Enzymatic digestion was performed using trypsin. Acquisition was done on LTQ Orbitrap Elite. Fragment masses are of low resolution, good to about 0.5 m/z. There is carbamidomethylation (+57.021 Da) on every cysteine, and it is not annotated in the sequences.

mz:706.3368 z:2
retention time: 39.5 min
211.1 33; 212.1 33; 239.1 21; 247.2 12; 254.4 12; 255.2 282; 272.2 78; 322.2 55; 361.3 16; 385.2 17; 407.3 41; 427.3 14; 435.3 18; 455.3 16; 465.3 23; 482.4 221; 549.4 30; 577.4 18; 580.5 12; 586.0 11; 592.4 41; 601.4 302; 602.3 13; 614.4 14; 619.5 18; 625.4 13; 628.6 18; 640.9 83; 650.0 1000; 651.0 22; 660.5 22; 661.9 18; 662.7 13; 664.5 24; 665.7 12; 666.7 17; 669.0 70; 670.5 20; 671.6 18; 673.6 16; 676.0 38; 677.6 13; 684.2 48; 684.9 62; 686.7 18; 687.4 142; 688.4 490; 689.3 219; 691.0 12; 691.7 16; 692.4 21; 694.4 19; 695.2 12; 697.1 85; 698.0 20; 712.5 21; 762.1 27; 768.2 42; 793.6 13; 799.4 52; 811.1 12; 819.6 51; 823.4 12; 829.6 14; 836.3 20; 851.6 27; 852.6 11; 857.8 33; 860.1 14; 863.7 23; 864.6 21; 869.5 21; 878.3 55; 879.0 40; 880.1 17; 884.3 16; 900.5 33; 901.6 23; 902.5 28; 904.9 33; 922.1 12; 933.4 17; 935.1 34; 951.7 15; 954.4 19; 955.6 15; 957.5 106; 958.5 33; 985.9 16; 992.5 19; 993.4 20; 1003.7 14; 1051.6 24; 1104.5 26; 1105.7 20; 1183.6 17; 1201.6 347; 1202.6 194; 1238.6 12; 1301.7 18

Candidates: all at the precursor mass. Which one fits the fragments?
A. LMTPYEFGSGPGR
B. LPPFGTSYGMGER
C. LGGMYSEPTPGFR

Which one? B, LPPFGTSYGMGER. Matching b and y ions: 2 for A, 14 for B and 4 for C.

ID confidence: 99%
Assigned peaks: 211.1 (b2), 549.4 (y5), 601.4 (y11^2+), 640.9 (y12-H2O^2+), 650.0 (y12^2+), 697.1 (p-H2O^2+), 712.5 (y6), 799.4 (y7), 863.7 (b8), 900.5 (y8), 901.6 (y8 13C), 902.5 (b9-H2O), 957.5 (y9), 958.5 (y9 13C), 1051.6 (b10), 1104.5 (y10), 1105.7 (y10 13C), 1201.6 (y11), 1202.6 (y11 13C)